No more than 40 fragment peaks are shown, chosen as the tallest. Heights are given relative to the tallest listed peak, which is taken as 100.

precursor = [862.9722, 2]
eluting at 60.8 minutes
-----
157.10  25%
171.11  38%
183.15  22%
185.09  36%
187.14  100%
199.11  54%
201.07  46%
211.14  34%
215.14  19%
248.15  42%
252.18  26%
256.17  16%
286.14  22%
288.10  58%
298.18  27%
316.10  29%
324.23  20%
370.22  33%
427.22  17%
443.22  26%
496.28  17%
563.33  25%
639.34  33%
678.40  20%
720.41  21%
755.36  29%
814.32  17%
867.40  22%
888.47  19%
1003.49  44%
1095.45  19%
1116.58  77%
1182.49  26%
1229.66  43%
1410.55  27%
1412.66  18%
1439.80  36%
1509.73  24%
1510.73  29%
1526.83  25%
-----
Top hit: TPSPLILDQNYINTK[Label:13C(6)15N(2)] - 0.99
Mods: a heavy SILAC label on K15
Formula: C71[13C]6H125N17[15N]2O25
Monoisotopic mass: 1723.9236 Da
Mass error: +3.6 ppm
Explained intensity: 39%
Backbone bonds with an ion: 8 of 14
Protein: Cyclin-L1 (CCNL1, Q9UK58)
Residues: 164-178
Stretches of unproven order: T1-P2, P4-L5, Q9-I12, T14-K15
Fragment assignments:
171.11: a2
199.11: b2
256.17: y2
286.14: b3
298.18: int. SPL
324.23: int. PLI
370.22: y3
496.28: b5
720.41: y12++
888.47: y7
1003.49: y8
1116.58: y9
1229.66: y10
1439.80: y12
1526.83: y13

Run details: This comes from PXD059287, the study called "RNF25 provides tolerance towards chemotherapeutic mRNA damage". The sample was sourced from Homo sapiens. The proteins underwent trypsin digestion. Fragmentation by HCD; spectra measured on Q Exactive Plus.